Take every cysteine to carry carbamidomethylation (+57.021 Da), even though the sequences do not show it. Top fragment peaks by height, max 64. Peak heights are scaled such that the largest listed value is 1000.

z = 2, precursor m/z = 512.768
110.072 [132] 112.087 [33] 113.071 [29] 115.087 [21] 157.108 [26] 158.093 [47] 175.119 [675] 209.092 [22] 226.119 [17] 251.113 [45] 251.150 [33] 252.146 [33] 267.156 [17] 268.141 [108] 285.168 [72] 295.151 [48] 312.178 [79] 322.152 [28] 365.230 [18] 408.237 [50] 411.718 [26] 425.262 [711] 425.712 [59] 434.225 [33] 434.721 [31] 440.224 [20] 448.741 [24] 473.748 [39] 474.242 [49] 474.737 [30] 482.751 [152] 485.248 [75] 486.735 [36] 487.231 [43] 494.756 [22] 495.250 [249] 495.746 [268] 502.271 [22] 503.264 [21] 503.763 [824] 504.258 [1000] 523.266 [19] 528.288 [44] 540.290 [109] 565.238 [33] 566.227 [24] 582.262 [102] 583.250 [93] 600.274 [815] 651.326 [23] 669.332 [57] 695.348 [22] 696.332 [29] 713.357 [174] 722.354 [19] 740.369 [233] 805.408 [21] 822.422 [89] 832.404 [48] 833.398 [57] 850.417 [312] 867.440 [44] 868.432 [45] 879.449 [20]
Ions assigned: y1 (175.12), y2 (312.18), y3 (425.26), y4 (540.29), y5 (669.33), y6 (740.37), y7(2+) (448.74), b2 (285.17), b4 (485.25), b5 (600.27), b6 (713.36), b7 (850.42), b7(2+) (425.71), y1-H2O (157.11), y1-NH3 (158.09), y2-NH3 (295.15), y3-NH3 (408.24), y4-NH3 (523.27), y5-H2O (651.33), y6-H2O (722.35), y7-NH3 (879.45), y7-NH3(2+) (440.22), b2-H2O (267.16), b2-NH3 (268.14), b5-H2O (582.26), b5-NH3 (583.25), b6-H2O (695.35), b6-NH3 (696.33), b7-H2O (832.40), b7-NH3 (833.40), a7 (822.42), prec-H2O(2+) (503.76), prec-NH3(2+) (504.26), internal IH (251.15), Imm-H (110.07), Imm-R-NH3 (112.09)
Top candidate: QRAEDIHR [0.99]
Mods: none; Calculated mass: 1023.5210 Da; Share of listed intensity explained: 81%; Bonds covered: 7 of 7; Taxon: Mus musculus; Order not fixed by the main ion series: none

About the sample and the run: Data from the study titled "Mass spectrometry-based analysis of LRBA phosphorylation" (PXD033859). Species: Mus musculus. Cleaved with trypsin. Tandem mass spectra were obtained on Orbitrap Fusion Lumos.